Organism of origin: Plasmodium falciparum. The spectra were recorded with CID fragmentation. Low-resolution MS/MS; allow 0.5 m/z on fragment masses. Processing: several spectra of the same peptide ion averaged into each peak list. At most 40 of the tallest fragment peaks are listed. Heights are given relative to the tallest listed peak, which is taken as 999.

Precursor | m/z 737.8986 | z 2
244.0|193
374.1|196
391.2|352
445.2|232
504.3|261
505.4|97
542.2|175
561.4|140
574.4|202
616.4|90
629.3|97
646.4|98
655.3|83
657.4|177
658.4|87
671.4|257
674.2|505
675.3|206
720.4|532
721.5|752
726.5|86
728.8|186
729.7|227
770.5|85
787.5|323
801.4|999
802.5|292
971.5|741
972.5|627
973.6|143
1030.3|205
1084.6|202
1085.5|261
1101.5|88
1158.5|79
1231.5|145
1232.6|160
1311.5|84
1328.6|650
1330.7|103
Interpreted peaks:
* 445.2 = y5+
* 574.4 = y6+ +E
* 801.4 = y8+ +LN
* 971.5 = y10+ +GI
* 1084.6 = y11+ +L
* 616.4 = y12++ +F
* 244.0 = b2+ +DQ
* 391.2 = b3+ +F
* 504.3 = b4+ +L
* 561.4 = b5+ +G
* 674.2 = b6+ +I
* 787.5 = b7+ +L
* 1101.5 = b10+ +NEA
* 1158.5 = b11+ +G
* 1328.6 = b13+ +GL
* 657.4 = b6-NH3+
* 646.4 = a6+
* 374.1 = b3-NH3+ or y4+
* 671.4 = y13-H2O++ or y7-NH3+
* 728.8 = parent-H2O++
* 505.4 = b4+ 13C
* 658.4 = b6-NH3+ 13C
* 675.3 = b6+ 13C
* 802.5 = y8+ 13C
Proposed sequence: DQFLGILNEAGGLK
How sure: 0.99
Mods: none
Molecular formula: C66H107N17O21
Theoretical neutral mass: 1473.7827 Da
Share of listed intensity explained: 64%
Bond coverage: 11 of 13